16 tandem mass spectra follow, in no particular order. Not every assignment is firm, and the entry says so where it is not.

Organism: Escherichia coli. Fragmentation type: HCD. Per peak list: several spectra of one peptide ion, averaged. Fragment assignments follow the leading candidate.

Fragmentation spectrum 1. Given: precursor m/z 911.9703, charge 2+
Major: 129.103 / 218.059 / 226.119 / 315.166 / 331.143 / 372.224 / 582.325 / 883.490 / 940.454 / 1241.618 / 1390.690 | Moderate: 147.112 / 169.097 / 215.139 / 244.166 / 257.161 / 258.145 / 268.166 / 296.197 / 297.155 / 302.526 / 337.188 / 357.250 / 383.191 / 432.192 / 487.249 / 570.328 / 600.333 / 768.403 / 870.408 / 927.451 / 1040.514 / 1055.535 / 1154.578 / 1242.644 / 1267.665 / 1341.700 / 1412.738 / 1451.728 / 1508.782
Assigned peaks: 147.112 y1 +K; 372.224 y3 +PQ; 487.249 y4 +D; 600.333 y5 +L; 883.490 y8 +PSV; 1055.535 y10 +GD; 1241.618 y11 +W; 1508.782 y14 +PAV; 315.166 b3 +KAD; 582.325 b6 +PAV; 768.403 b7 +W; 940.454 b9 +GD; 1451.728 b14; 129.103 y1-H2O; 257.161 y2-H2O; 258.145 y2-NH3; 297.155 b3-H2O; 169.097 int PA; 226.119 int PQ; 268.166 int PAV; 383.191 int DPAV
Match: KADPAVWGDPSVLDPQK
Certainty: 99%
Mods: none | Bonds covered: 8 of 16 | Residues whose order the peaks leave open: K1-D3, P4-V6, G8-D9, P10-V12, P15-Q16

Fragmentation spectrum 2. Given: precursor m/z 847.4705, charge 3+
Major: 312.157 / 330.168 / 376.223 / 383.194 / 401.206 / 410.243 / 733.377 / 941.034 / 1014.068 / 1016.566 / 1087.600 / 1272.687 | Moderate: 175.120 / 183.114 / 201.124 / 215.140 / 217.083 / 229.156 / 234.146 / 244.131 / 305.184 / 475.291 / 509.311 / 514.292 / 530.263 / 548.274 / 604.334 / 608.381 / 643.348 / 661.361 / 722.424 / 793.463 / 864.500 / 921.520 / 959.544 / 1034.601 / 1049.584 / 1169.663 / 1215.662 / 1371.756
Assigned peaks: 234.146 y2 +SK; 305.184 y3 +A; 376.223 y4 +A; 475.291 y5 +V; 604.334 y6 +E; 733.377 y7 +E; 959.544 y9 +LI; 1016.566 y10 +G; 1087.600 y11 +A; 1215.662 y13 +GA; 1272.687 y14 +G; 1371.756 y15 +V; 1014.068 y21^2; 1049.584 y22^2 +A; 201.124 b2 +IS; 330.168 b3 +E; 514.292 b5 +LA; 661.361 b6 +F; 1169.663 b11; 183.114 b2-H2O; 312.157 b3-H2O; 643.348 b6-H2O; 217.083 int SE; 401.206 int SELA; 410.243 int PPSK; 509.311 int PPSKV; 608.381 int PPSKVV
Match: ISELAFPPSKVVGGAAGLIEEVAASK
Certainty: 99%
Mods: none | Bonds covered: 17 of 25 | Residues whose order the peaks leave open: I1-S2, P7-V11, G14-A15, S25-K26

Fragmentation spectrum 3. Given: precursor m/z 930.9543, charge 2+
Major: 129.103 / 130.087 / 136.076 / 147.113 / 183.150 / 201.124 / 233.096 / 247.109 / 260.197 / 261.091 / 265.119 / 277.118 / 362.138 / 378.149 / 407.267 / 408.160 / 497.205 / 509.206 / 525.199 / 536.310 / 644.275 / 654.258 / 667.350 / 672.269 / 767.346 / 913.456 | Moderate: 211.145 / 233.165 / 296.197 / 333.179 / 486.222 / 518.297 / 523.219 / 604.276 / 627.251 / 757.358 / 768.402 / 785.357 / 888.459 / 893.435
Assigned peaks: 147.113 y1 +K; 893.435 y9; 201.124 b2 +IS; 129.103 y1-H2O; 130.087 y1-NH3; 296.197 b3-H2O; 136.076 immonium Y
Match: ISLAYYQEGPVDYSAGK
Certainty: 60%
Runners-up: another sequence or form (40%)

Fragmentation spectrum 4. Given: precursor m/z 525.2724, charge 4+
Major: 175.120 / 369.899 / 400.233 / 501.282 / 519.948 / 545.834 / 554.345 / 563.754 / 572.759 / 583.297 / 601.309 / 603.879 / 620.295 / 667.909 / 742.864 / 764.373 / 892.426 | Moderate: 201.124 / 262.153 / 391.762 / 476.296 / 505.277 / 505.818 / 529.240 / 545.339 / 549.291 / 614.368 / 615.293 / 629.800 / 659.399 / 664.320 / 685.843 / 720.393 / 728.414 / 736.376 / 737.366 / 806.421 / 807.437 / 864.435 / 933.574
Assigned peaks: 175.120 y1 +R; 400.233 y3 +PQ; 501.282 y4 +T; 614.368 y5 +I; 728.414 y6 +N; 529.240 b10^2; 572.759 b11^2 +S; 685.843 b13^2 +LI; 742.864 b14^2 +N; 563.754 b11-H2O^2; 620.295 b12-H2O^2
Match: KGDAAEGYHQSLINITPQR
Certainty: 90%
Mods: none | Bonds covered: 7 of 18 | Residues whose order the peaks leave open: K1-Q10, P17-Q18

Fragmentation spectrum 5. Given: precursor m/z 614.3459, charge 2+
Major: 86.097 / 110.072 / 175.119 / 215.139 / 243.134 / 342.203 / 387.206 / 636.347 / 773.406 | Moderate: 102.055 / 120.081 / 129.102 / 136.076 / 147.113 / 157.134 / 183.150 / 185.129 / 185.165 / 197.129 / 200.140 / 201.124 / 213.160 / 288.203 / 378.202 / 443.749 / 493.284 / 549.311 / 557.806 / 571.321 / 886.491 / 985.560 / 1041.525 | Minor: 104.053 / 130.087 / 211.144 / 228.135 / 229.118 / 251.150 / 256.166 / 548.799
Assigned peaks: 175.119 y1 +R; 288.203 y2 +I; 549.311 y4 +NF; 636.347 y5 +S; 773.406 y6 +H; 387.206 y6^2; 886.491 y7 +L; 443.749 y7^2; 985.560 y8 +V; 493.284 y8^2; 557.806 y9^2 +E; 243.134 b2 +IE; 342.203 b3 +V; 378.202 y6-H2O^2; 548.799 y9-H2O^2; 215.139 a2; 185.165 int VL-CO; 201.124 int EV-CO; 213.160 int VL; 229.118 int EV; 251.150 int LH; 86.097 immonium L/I; 102.055 immonium E; 110.072 immonium H; 120.081 immonium F
Match: IEVLHSNFIR
Certainty: 99%
Mods: none | Bonds covered: 8 of 9 | Residues whose order the peaks leave open: N7-F8

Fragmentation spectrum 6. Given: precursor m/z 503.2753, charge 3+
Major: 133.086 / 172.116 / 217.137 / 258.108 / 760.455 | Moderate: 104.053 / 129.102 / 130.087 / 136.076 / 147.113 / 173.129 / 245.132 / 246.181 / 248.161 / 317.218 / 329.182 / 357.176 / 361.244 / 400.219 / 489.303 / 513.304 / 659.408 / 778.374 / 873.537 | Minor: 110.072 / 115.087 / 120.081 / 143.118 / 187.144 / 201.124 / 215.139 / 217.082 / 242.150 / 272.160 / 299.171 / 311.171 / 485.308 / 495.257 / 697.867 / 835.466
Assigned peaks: 147.113 y1 +K; 495.257 y4 +NSF; 835.466 y7 +NIL; 697.867 y12^2; 201.124 b2 +IS; 129.102 y1-H2O; 130.087 y1-NH3; 173.129 a2; 120.081 immonium F
Match: ISETNKNILNSFK
Certainty: 90%
Mods: none | Bonds covered: 5 of 12 | Residues whose order the peaks leave open: E3-K6, N7-L9, N10-F12

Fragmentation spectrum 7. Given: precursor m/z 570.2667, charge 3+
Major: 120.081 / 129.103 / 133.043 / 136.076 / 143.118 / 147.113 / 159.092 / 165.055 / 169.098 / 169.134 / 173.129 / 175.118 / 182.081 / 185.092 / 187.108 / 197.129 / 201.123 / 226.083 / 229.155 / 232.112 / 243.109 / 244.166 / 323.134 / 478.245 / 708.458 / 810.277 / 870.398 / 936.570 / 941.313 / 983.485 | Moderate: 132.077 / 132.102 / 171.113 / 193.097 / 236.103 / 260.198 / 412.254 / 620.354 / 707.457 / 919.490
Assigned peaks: 182.081 y1 +Y; 201.123 b2 +IS; 870.398 b9; 983.485 b10 +I; 173.129 a2; 133.043 immonium C(cam); 136.076 immonium Y
Match: ISVMGHGMGIPSC[Carbamidomethyl]SIY
Certainty: 90%
Mods: carbamidomethylation on C13 | Bonds covered: 4 of 15 | Residues whose order the peaks leave open: I1-S2, V3-G9, P11-I15

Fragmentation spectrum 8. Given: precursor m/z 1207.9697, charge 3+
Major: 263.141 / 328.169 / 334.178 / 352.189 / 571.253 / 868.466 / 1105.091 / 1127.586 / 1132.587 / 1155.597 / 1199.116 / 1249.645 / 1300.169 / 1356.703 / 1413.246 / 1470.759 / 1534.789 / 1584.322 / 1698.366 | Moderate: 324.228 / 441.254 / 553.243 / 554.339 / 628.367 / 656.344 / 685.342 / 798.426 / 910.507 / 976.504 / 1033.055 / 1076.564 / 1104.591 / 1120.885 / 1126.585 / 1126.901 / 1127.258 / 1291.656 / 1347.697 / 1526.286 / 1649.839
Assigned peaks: 868.466 y17^2; 976.504 y19^2 +TD; 1033.055 y20^2 +L; 1076.564 y21^2 +S; 1155.597 y23^2 +GT; 1199.116 y24^2 +S; 1249.645 y25^2 +T; 1300.169 y26^2 +T; 1356.703 y27^2 +L; 1413.246 y28^2 +I; 1534.789 y30^2 +QD; 1584.322 y31^2 +V; 1649.839 y32^2 +M; 1698.366 y33^2 +P; 1132.587 y33^3; 324.228 b3 +ILP; 554.339 b5 +MV; 910.507 b8 +QDI; 1291.656 y26-NH3^2; 1347.697 y27-H2O^2; 1526.286 y30-NH3^2; 328.169 int PMV; 441.254 int LPMV; 571.253 int PMVQD
Match: ILPMVQDILTTSGTSLTDINALAYGRGPGSFTGVR
Certainty: 90%
Mods: none | Bonds covered: 14 of 34 | Residues whose order the peaks leave open: Q6-D7, G13-T14, T17-D18, I19-R35

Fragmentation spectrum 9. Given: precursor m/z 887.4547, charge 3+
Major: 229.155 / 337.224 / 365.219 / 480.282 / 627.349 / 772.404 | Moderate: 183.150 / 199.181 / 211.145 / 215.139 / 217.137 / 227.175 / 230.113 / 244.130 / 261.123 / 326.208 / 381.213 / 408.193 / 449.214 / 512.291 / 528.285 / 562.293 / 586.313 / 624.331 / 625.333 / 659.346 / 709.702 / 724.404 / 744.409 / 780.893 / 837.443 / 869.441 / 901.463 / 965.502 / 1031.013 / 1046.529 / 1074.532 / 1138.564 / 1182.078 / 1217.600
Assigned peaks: 624.331 y10^2; 780.893 y13^2 +PTD; 837.443 y14^2 +L; 901.463 y15^2 +Q; 965.502 y16^2 +Q; 1031.013 y17^2 +M; 1074.532 y18^2 +S; 1138.564 y19^2 +Q; 1182.078 y20^2 +S; 1217.600 y21^2 +A; 227.175 b2 +IL; 199.181 a2
Match: ILASQSMQQLPTDMQSTLRELNR
Certainty: 90%
Mods: none | Bonds covered: 10 of 22 | Residues whose order the peaks leave open: P11-D13, M14-R23

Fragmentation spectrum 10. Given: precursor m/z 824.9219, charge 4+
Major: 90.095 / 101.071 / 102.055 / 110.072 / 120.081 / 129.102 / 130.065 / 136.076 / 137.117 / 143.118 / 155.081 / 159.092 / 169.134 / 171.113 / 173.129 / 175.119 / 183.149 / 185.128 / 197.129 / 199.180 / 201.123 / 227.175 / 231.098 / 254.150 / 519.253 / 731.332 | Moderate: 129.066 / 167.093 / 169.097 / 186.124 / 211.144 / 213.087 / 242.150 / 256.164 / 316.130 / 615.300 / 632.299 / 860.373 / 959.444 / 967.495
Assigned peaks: 175.119 y1 +R; 519.253 y4 +ESQ; 731.332 y6 +PD; 860.373 y7 +E; 959.444 y8 +V; 227.175 b2 +IL; 199.180 a2; 242.150 int AGL; 101.071 immonium Q; 102.055 immonium E; 120.081 immonium F; 159.092 immonium W
Match: ILLAQRPAQSDQAGLWEFAGGKVEPDESQR
Certainty: 60%
Runners-up: another sequence or form (40%)

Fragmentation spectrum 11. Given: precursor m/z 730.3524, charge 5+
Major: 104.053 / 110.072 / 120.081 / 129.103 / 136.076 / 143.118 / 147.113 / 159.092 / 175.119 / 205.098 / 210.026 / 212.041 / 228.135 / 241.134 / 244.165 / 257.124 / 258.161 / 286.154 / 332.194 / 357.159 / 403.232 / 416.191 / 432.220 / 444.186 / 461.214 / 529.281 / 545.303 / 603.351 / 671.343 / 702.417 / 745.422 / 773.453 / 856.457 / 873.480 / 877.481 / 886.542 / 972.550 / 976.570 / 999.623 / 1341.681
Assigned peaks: 175.119 y1 +R; 877.481 y7; 1341.681 y11; 671.343 y11^2; 228.135 int LGG; 104.053 immonium M; 110.072 immonium H; 120.081 immonium F; 136.076 immonium Y; 159.092 immonium W
Match: IALGGGSPM[Oxidation]DAAKIM[Oxidation]WVM[Oxidation]YEHPETHFEELALR
Certainty: 60%
Runners-up: another sequence or form (40%)

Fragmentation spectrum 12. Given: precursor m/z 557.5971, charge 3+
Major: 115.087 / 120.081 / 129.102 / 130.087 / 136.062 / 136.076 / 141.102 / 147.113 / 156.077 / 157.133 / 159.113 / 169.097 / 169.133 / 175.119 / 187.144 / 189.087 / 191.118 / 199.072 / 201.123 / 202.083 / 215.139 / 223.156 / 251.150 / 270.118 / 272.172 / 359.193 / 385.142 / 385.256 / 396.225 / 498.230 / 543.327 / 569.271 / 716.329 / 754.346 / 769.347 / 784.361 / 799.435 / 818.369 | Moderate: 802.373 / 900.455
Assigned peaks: 156.077 y1 +H; 270.118 y2 +N; 385.142 y3 +D; 498.230 y4 +I; 569.271 y5 +A; 754.346 y8 +GGA; 215.139 b2 +IT; 818.369 b7; 187.144 a2; 136.076 immonium Y
Match: ITTSHYDVGGAAIDNH
Certainty: 99%
Mods: none | Bonds covered: 8 of 15 | Residues whose order the peaks leave open: I1-T2, T3-D7, G9-A11

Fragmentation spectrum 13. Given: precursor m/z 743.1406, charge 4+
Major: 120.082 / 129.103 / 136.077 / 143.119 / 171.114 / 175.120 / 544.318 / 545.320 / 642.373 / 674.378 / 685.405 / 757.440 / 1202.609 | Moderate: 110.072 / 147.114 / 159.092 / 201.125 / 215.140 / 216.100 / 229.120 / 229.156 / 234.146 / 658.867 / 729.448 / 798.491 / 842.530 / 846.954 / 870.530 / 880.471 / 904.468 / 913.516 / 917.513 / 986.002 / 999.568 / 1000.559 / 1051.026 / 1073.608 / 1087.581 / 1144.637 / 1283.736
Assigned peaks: 147.114 y1 +K; 234.146 y2 +S; 674.378 y6; 1283.736 y11; 642.373 y11^2; 846.954 y14^2 +FFD; 904.468 y15^2 +D; 986.002 y16^2 +Y; 757.440 b7; 870.530 b8 +I; 999.568 b9 +E; 129.103 y1-H2O; 729.448 a7; 842.530 a8; 120.082 immonium F; 136.077 immonium Y; 1000.559 b9 iso1
Match: IVRPGYAIEYDFFDPRDLKPTLESK
Certainty: 90%
Mods: none | Bonds covered: 9 of 24 | Residues whose order the peaks leave open: I1-A7, F12-D14, P15-K19, P20-E23

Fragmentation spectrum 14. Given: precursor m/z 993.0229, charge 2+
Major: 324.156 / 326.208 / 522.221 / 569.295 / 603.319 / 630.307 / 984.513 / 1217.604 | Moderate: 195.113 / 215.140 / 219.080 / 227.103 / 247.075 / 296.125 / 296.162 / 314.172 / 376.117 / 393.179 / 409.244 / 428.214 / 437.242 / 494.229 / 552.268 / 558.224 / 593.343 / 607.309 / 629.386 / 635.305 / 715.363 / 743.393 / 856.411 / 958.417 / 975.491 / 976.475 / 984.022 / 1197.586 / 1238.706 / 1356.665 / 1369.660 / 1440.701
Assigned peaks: 629.386 y5; 593.343 b6; 984.513 b9 +LMF; 1356.665 b12 +EQD; 984.022 precursor-H2O^2
Match: ILTGHALMFEQDRLQGR
Certainty: 60%
Runners-up: another sequence or form (40%)

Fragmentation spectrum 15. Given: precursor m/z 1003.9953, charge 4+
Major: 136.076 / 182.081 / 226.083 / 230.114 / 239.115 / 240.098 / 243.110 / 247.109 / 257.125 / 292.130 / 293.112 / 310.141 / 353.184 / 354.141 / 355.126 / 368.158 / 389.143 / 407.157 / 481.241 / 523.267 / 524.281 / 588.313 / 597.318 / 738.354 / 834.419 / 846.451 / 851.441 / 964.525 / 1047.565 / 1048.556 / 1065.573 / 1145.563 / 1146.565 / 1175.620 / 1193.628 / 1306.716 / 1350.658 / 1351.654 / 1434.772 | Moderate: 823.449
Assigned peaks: 182.081 y1 +Y; 310.141 y2 +Q; 523.267 b5; 738.354 b7 +SQ; 851.441 b8 +L; 964.525 b9 +L; 1065.573 b10 +T; 1193.628 b11 +Q; 597.318 b11^2; 1306.716 b12 +L; 1434.772 b13 +Q; 292.130 y2-H2O; 293.112 y2-NH3; 407.157 y3-NH3; 834.419 b8-NH3; 1047.565 b10-H2O; 524.281 b10-H2O^2; 1175.620 b11-H2O; 588.313 b11-H2O^2; 823.449 a8; 230.114 int TQ; 243.110 int NQ; 257.125 int QQ; 136.076 immonium Y; 1048.556 b10-H2O iso1
Match: ISNAHSQLLTQLQQQLSDNQSDIDSLRGQIQENQY
Certainty: 90%
Mods: none | Bonds covered: 10 of 34 | Residues whose order the peaks leave open: I1-H5, S6-Q7, Q14-N33

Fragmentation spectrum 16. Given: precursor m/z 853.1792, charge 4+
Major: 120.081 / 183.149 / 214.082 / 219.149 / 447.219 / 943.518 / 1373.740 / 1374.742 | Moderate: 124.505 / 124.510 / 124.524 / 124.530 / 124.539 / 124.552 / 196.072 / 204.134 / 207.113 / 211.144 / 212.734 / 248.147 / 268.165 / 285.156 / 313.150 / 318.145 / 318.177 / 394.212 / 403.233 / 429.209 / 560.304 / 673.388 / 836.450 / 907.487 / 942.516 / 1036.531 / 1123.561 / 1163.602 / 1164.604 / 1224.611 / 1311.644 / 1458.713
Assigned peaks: 204.134 y2 +GK; 318.177 y3 +N; 447.219 y4 +E; 560.304 y5 +I; 673.388 y6 +L; 836.450 y7 +Y; 907.487 y8 +A; 1036.531 y9 +E; 1123.561 y10 +S; 1224.611 y11 +T; 1311.644 y12 +S; 1458.713 y13 +F; 429.209 y4-H2O; 285.156 int GQV; 394.212 int FVF; 120.081 immonium F
Match: IYAPNFGGGQVDITSGKFVFSTSEAYLIENGK
Certainty: 90%
Mods: none | Bonds covered: 12 of 31 | Residues whose order the peaks leave open: I1-V19, G31-K32